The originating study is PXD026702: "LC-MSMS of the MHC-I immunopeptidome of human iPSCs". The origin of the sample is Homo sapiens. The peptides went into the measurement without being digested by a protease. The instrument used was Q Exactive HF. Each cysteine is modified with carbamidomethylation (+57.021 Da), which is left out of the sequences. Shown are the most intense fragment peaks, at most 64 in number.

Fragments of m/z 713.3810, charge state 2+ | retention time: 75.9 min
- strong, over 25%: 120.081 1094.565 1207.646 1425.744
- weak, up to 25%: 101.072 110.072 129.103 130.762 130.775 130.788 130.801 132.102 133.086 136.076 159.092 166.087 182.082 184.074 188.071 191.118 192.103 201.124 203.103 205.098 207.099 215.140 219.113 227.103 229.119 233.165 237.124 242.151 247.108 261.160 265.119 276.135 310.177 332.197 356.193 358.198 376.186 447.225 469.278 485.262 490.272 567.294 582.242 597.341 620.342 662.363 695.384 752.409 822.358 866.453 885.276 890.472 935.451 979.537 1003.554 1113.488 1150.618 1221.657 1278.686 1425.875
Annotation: y1 205.10 | y2 276.14 | y4 567.29 | y5 695.38 | y6 752.41 | y7 866.45 | y8 979.54 | y8^2 490.27 | y9 1094.57 | y10 1207.65 | y11 1278.69 | b2 219.11 | b3 332.20 | b4 447.23 | b10 1150.62 | b11 1221.66 | a2 191.12 | internal ID-CO 201.12 | internal ID 229.12 | immonium F 120.08 | immonium Y 136.08 | immonium W 159.09
What it could be:
1) FAIDLNGKKYAW (0.99)
Calculated mass: 1424.7452 Da
Share of listed intensity explained: 46%
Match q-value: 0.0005
Taxon: Homo sapiens
Stretches of unproven order: K9-Y10